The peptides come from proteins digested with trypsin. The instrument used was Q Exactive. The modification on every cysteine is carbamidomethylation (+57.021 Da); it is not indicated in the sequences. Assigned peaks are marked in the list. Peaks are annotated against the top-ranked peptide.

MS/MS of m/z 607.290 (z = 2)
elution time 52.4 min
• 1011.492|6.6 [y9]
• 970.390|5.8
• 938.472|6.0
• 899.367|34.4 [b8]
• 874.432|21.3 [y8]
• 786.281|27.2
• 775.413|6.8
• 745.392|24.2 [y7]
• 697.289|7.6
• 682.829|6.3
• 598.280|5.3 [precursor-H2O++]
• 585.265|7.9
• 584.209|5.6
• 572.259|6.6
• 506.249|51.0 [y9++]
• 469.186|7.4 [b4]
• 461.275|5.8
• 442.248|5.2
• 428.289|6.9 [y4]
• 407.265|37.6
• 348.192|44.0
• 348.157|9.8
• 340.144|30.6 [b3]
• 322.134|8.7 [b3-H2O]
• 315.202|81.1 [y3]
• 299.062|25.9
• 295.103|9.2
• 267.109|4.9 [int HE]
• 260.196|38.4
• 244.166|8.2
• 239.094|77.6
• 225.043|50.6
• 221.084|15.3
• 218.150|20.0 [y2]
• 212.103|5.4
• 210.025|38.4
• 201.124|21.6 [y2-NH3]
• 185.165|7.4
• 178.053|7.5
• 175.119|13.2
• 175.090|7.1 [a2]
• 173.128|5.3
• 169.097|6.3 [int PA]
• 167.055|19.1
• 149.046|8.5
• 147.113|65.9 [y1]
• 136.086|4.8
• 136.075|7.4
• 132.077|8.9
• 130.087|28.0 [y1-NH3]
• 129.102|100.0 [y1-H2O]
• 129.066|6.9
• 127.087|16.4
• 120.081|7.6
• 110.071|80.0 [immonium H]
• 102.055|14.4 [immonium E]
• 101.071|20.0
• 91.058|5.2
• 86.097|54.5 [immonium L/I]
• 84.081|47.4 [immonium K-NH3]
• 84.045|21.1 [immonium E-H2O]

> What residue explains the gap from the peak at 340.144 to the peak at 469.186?
Gap: 129.042 | Match: glutamate (E) | Residue mass: 129.043

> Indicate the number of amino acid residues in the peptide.
Peptide length = 11 residues.

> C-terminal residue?
It is lysine (K).

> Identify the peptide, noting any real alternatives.
AMHEGEMLPAK
Confidence in the match: high
Other possibilities: none in contention

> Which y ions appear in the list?
y1, y2, y3, y4, y7, y8 and y9.

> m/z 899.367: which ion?
What appears at m/z 899.367 is b8, namely the first 8 residues (AMHEGEML), charge 1+.

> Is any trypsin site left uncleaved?
No site was missed.

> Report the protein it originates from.
IP19903p (CG3884-RB, C6SV36), residues 189 to 199; the same sequence is also encoded elsewhere (other genes: 1).